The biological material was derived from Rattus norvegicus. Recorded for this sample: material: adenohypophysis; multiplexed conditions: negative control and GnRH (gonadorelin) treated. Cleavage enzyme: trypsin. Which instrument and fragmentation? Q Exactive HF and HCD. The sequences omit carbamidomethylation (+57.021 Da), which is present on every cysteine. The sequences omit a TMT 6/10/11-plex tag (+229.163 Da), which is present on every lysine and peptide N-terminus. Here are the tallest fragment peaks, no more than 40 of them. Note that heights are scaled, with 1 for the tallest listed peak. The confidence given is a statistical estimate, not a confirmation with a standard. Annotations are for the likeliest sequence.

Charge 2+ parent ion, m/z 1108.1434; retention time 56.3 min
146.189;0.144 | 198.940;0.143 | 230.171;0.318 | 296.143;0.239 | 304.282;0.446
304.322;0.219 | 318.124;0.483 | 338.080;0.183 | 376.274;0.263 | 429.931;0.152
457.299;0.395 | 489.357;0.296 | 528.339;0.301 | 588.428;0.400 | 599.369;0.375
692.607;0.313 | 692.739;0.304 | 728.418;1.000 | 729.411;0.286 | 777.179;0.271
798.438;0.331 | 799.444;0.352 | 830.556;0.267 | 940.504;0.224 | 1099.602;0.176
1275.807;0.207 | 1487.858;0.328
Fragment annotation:
  230.171 intact tag
  376.274 y1
  457.299 b2
  489.357 y2
  528.339 b3
  588.428 y3
  599.369 b4
  728.418 b5
  830.556 y5
  940.504 b7
  1275.807 y9
  1487.858 y11
Candidate: NLAAEPDFAQVLEVLK, near certain
Modified residues: only the fixed ones | Molecular formula: C96[13C]8H169N21[15N]2O29 | Calculated mass: 2214.2666 Da | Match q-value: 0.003 | Organism: Rattus norvegicus | Precursor neutral mass: 2214.272 Da | Order taken from the database: N1-L2, P6-D7, F8-V11, L12-E13